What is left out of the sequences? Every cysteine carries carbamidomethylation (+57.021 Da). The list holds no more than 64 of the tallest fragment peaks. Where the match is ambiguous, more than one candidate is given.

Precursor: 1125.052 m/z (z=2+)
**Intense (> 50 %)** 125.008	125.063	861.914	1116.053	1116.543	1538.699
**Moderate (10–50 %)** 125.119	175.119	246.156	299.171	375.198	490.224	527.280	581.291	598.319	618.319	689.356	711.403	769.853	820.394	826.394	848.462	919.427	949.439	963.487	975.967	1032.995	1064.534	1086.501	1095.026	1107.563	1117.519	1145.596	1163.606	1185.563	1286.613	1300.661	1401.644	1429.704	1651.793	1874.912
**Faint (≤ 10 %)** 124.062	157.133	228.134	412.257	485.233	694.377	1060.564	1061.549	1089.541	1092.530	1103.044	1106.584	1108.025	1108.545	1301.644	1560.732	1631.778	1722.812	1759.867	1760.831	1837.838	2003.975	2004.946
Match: ALNLDAIHDTVHEMAKDEAR (confidence 0.99)
Mods: none | Chemical formula: C94H153N29O33S | Intensity explained: 81% | Backbone bonds with an ion: 19 of 19 | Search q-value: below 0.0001 | Measured neutral mass: 2248.089 Da | Order not shown by the fragments: none
Interpreted peaks: 157.133 -> a2 | 175.119 -> y1 | 228.134 -> int(LN) | 246.156 -> y2 | 299.171 -> b3 | 375.198 -> y3 | 412.257 -> b4 | 490.224 -> y4 | 527.280 -> b5 | 581.291 -> b6-NH3 | 598.319 -> b6 | 618.319 -> y5 | 689.356 -> y6 | 694.377 -> b7-NH3 | 711.403 -> b7 | 769.853 -> y13++ | 820.394 -> y7 | 826.394 -> y14++ | 848.462 -> b8 | 861.914 -> y15++ | 919.427 -> y16++ | 949.439 -> y8 | 963.487 -> b9 | 975.967 -> y17++ | 1032.995 -> y18++ | 1064.534 -> b10 | 1086.501 -> y9 | 1089.541 -> y19++ | 1116.053 -> parent-H2O++ | 1116.543 -> parent-NH3++ | 1145.596 -> b11-H2O | 1163.606 -> b11 | 1185.563 -> y10 | 1286.613 -> y11 | 1300.661 -> b12 | 1401.644 -> y12 | 1429.704 -> b13 | 1538.699 -> y13 | 1560.732 -> b14 | 1631.778 -> b15 | 1651.793 -> y14 | 1722.812 -> y15 | 1759.867 -> b16 | 1837.838 -> y16 | 1874.912 -> b17

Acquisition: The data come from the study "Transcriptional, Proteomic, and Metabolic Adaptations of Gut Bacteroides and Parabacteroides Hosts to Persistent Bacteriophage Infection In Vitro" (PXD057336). The protease here was trypsin. These are HCD spectra acquired on Orbitrap Exploris 480.